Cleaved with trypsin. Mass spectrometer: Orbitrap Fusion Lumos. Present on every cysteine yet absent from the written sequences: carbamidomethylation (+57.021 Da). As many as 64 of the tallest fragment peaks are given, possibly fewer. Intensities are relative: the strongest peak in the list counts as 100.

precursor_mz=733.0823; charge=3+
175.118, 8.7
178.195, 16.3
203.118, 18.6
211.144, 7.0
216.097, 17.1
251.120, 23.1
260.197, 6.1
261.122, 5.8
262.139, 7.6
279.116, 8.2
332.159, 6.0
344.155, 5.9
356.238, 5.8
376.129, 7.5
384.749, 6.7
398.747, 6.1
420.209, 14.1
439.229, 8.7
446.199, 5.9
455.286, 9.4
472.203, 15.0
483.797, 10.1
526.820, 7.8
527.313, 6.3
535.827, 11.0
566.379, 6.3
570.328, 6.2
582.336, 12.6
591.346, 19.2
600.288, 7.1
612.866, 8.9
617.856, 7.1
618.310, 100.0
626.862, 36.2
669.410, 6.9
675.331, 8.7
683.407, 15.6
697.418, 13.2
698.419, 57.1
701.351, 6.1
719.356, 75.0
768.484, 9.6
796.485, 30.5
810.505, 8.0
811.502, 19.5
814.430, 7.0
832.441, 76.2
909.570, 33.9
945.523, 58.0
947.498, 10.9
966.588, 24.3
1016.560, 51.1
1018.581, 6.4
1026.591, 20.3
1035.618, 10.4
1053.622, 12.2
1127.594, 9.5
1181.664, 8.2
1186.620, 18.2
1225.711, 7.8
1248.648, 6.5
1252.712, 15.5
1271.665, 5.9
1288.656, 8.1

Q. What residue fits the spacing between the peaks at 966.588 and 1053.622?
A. A gap of 87.034 fits serine (S), residue mass 87.032.

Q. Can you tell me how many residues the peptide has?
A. Peptide length = 21 residues.

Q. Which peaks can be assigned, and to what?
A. y2 +DK = 262.139; y4 +SA = 420.209; y6 +PT = 618.310; y7 +T = 719.356; y8 +L = 832.441; y9 +L = 945.523; y10 +A = 1016.560; y13 +GSQ = 1288.656; b3 +AKR = 356.238; b5 +PL = 566.379; b6 +M = 697.418; b7 +V = 796.485; b7^2 = 398.747; b8 +L = 909.570; b8^2 = 455.286; b9 +G = 966.588; b9^2 = 483.797; b10 +S = 1053.622; b10^2 = 527.313; b11^2 +Q = 591.346; b12 +A = 1252.712; b12^2 = 626.862; b13^2 +L = 683.407; y7-H2O = 701.351; y8-H2O = 814.430; y11-NH3 = 1127.594; b10-H2O = 1035.618; b11-H2O^2 = 582.336; b12-H2O^2 = 617.856; a7 = 768.484; int PL = 211.144; int SQ = 216.097; int GSQA = 344.155; int PTSAD = 472.203

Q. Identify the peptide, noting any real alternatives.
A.
#1 AKRPLMVLGSQALLTPTSADK [very strong]

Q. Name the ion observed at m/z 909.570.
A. The peak at m/z 909.570 belongs to b8, i.e. the first 8 residues (AKRPLMVL), charge 1+.